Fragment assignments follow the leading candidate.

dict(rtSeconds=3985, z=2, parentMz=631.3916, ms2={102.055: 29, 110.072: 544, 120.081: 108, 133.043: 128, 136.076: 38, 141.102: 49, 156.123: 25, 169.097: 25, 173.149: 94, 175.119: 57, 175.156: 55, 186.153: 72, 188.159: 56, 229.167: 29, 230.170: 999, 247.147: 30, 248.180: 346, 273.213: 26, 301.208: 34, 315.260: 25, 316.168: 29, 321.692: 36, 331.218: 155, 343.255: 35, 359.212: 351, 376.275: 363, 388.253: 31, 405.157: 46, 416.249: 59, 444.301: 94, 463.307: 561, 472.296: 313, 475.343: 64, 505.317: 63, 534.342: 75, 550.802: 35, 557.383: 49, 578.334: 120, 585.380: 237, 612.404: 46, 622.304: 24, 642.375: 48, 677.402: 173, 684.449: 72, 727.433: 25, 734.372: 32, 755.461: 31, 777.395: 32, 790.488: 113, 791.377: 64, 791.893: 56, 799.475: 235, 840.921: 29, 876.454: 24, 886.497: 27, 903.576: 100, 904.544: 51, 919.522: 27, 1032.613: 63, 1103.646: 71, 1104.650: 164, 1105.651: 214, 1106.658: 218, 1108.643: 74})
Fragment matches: 102.055 is immonium E, 230.170 is tag ion, 331.218 is a1+, 359.212 is b1+, 376.275 is y1+, 444.301 is a2+, 463.307 is y2+, 472.296 is b2+, 557.383 is a3+, 578.334 is y3+, 585.380 is b3+, 677.402 is y4+, 684.449 is b4+, 790.488 is y5+, 799.475 is b5+, 903.576 is y6+
Candidate: (+229.16)-ELIVDSK(+229.16) (0.99)
Modified residues: a TMT 6/10/11-plex tag on the N-terminus and a TMT 6/10/11-plex tag on K7
Precursor mass error: -0.7 ppm
Intensity explained: 53%
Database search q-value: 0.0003
Precursor neutral mass: 1260.769 Da

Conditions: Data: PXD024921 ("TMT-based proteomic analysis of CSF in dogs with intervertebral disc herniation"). Taxonomy: Canis lupus familiaris. Experimental condition: material: cerebrospinal fluid; multiplexed groups: intervertebral disc herniation and healthy control, with pooled internal standard. Peptides were generated by digestion with trypsin. Instrument = Q Exactive Plus.